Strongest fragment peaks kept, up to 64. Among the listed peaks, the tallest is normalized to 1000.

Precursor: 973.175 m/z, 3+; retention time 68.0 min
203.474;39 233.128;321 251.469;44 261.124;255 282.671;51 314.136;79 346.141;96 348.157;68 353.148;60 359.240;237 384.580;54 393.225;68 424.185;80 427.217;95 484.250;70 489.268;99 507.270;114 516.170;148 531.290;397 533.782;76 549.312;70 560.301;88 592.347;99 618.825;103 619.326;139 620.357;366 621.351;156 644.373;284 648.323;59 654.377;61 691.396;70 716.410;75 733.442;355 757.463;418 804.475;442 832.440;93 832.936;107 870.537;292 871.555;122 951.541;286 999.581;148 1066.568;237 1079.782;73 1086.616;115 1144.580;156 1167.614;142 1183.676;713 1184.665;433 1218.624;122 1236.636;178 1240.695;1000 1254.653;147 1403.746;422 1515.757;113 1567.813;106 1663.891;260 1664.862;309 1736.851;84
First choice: ALAHNILAFDTSPYYGPSEILLGDALR (very strong, 99%)
Modifications: none; Chemical formula: C134H205N33O40; Theoretical neutral mass: 2916.5022 Da; Bond coverage: 19 of 26; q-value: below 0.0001; Order taken from the database: A1-H4, P13-Y14, G23-D24, A25-R27
Assignments:
  233.128 int PY-CO
  261.124 int PY
  314.136 int PSE
  348.157 int SPY
  359.240 y3
  393.225 b4
  424.185 int PYY
  427.217 int PSEI
  507.270 b5
  531.290 y5
  533.782 b10^2
  592.347 y11^2
  618.825 b12-H2O^2
  619.326 b12-NH3^2
  620.357 b6
  644.373 y6
  716.410 b7-NH3
  733.442 b7
  757.463 y7
  804.475 b8
  832.440 y15^2
  832.936 y15^2 13C
  870.537 y8
  951.541 b9
  999.581 y9
  1066.568 b10
  1086.616 y10
  1167.614 b11
  1183.676 y11
  1236.636 b12-H2O
  1240.695 y12
  1254.653 b12
  1403.746 y13
  1663.891 y15

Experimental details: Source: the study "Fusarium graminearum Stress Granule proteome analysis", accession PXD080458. The sample was sourced from Fusarium graminearum. Experimental condition: extract: stress granule-enriched fraction. The proteins underwent trypsin digestion. The peptides were measured on Q Exactive.